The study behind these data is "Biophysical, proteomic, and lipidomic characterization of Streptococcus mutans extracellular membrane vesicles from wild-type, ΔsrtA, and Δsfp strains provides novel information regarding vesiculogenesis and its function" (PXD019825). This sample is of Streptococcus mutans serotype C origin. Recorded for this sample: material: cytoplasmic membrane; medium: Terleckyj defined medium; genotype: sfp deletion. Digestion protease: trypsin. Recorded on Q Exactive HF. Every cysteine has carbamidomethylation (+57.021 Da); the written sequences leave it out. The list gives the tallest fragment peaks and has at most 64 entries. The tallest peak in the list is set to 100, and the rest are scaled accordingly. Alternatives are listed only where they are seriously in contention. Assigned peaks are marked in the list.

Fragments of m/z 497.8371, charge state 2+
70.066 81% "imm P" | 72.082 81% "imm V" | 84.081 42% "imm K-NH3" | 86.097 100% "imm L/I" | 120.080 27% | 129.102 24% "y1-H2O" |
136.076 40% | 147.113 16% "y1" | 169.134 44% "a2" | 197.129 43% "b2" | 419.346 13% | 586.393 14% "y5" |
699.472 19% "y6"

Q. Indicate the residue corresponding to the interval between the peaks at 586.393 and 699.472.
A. Taking the difference yields 113.079, in agreement with leucine or isoleucine (L/I), residue mass 113.084.

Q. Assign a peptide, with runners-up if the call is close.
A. VPVILVINK
Estimated confidence: 0.99